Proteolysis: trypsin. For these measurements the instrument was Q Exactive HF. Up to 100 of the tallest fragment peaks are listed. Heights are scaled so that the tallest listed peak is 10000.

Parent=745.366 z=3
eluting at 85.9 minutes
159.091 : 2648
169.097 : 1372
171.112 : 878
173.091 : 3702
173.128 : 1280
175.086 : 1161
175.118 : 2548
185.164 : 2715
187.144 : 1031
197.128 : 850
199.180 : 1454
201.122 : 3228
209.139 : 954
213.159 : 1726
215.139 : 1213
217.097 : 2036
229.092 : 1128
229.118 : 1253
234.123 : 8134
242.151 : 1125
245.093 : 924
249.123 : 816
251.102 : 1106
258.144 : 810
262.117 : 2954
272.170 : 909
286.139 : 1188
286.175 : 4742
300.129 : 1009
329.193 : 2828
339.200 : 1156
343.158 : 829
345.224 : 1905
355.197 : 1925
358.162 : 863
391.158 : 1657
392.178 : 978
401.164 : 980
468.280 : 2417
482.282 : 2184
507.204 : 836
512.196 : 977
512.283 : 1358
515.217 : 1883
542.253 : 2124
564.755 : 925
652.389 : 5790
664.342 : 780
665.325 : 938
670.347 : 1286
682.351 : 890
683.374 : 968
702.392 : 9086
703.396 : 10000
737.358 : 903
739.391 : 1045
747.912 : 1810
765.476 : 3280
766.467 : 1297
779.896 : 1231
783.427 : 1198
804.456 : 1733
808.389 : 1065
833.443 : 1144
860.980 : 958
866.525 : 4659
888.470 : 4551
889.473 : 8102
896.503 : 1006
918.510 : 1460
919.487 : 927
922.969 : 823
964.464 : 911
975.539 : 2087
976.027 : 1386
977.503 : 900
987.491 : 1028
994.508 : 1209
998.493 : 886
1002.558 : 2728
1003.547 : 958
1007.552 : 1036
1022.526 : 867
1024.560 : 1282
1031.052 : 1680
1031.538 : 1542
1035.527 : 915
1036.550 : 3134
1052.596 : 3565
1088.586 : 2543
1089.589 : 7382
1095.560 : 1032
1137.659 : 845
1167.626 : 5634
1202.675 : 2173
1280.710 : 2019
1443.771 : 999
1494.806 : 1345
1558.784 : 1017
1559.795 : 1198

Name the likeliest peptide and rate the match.
NFEDGIDYLDWTIGLHGIR
Certainty: 0.99
Competing matches: none close

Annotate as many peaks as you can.
159.091 -> imm W, 175.118 -> y1, 234.123 -> a2, 245.093 -> b2-17, 262.117 -> b2, 286.139 -> internal DGI, 345.224 -> y3, 391.158 -> b3, 392.178 -> internal IDY, 401.164 -> internal DGID, 482.282 -> y4, 507.204 -> internal DYLD, 652.389 -> y6, 765.476 -> y7, 779.896 -> y13(2+), 866.525 -> y8, 1052.596 -> y9, 1167.626 -> y10, 1280.710 -> y11, 1443.771 -> y12, 1558.784 -> y13, 1559.795 -> y13 isotope
Probable second peptide in the scan: TALISLWPIYPGR [z=2] - 173.091 -> b2, 286.175 -> b3, 329.193 -> y3, 702.392 -> y6, 888.470 -> y7, 1088.586 -> y9